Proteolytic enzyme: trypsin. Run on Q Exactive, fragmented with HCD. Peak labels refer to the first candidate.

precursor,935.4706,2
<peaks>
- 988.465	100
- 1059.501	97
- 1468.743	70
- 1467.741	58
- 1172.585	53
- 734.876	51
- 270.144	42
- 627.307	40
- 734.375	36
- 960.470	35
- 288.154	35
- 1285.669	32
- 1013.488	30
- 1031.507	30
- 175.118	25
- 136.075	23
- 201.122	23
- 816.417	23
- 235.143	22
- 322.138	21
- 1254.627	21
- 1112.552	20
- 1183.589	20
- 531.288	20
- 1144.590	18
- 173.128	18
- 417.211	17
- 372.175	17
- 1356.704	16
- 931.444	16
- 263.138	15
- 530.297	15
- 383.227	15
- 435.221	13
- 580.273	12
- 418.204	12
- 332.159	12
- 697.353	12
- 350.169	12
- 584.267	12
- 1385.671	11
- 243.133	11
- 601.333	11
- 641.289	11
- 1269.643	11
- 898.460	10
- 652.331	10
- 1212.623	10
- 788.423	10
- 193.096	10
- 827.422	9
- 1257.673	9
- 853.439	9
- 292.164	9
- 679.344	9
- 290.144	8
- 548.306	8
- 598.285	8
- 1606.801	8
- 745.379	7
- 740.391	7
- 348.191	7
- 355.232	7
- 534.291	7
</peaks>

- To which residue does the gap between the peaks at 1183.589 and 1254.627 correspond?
  The residue matching the gap of 71.038 is alanine (A), residue mass 71.037.

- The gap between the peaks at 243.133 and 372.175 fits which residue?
  Gap 129.042: glutamate (E), residue mass 129.043.

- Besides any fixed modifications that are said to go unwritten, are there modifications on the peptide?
  The answer is no.

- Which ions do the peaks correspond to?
  - y1, 175.118
- y5, 627.307
- y6, 740.391
- y7, 827.422
- y8, 898.460
- y9, 1013.488
- y10, 1112.552
- y11, 1183.589
- y12, 1254.627
- y13, 1385.671
- b2, 243.133
- b3, 372.175
- b5-18, 598.285

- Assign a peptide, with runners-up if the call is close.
    IEELMAAVDASIPEPER, 90%

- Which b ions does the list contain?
  b2 and b3.

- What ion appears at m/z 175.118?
  m/z 175.118 is labelled y1, which refers to the last residue (R), charge 1+.

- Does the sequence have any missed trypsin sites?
  No.